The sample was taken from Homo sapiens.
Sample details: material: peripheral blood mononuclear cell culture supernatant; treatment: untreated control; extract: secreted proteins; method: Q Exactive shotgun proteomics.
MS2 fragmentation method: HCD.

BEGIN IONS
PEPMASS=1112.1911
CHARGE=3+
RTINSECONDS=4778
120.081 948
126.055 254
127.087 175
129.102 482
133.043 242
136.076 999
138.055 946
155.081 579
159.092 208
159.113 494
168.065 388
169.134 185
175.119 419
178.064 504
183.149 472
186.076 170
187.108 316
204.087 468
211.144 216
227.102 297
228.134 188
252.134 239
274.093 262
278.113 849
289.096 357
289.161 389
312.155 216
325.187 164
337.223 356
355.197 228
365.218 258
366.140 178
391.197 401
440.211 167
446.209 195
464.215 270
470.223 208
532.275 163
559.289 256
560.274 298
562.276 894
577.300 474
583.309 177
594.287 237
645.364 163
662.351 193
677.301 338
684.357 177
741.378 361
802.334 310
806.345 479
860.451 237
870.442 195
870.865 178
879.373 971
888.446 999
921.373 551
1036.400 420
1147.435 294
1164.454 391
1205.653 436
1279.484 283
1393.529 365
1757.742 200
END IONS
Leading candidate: SVYNLLPEKDLTGFPGPLNDQDN[Deamidated]EDC[Carbamidomethyl]INR
Conf.: 0.99
Other contenders: none
Modifications: deamidation on N23 and carbamidomethylation on C26; Molecular formula: C143H220N38O52S; Calculated monoisotopic mass: 3333.5460 Da; Matched intensity: 67%; Cleavages seen: 15 of 28; Neutral mass: 3333.551 Da; Residues the ladder does not order: S1-V2, Y3-N4, L6-F14, P15-G16, P17-L18, C26-I27
Assigned peaks:
| m/z | ion |
|---|---|
| 120.081 | immonium F |
| 127.087 | internal-PG-CO |
| 133.043 | immonium C(cam) |
| 136.076 | immonium Y |
| 155.081 | internal-PG |
| 159.113 | a2 |
| 175.119 | y1 |
| 183.149 | internal-LP-CO |
| 187.108 | b2 |
| 211.144 | internal-LP |
| 227.102 | internal-PE |
| 228.134 | internal-NL |
| 252.134 | internal-PGP |
| 278.113 | internal-YN |
| 289.161 | y2 |
| 325.187 | internal-PLN |
| 355.197 | internal-PEK |
| 365.218 | internal-PGPL |
| 391.197 | internal-YNL |
| 440.211 | internal-PLND |
| 464.215 | b4 |
| 470.223 | internal-PEKD |
| 559.289 | b5-H2O |
| 560.274 | b5-NH3 |
| 562.276 | y4 |
| 577.300 | b5 |
| 583.309 | internal-PEKDL |
| 594.287 | internal-PGPLND |
| 677.301 | y5 |
| 684.357 | internal-PEKDLT |
| 802.334 | y13(2+) |
| 806.345 | y6 |
| 870.865 | y15-NH3(2+) |
| 879.373 | y15(2+) |
| 921.373 | y7 |
| 1036.400 | y8 |
| 1147.435 | y9-NH3 |
| 1164.454 | y9 |
| 1279.484 | y10 |
| 1393.529 | y11 |
| 1757.742 | y15 |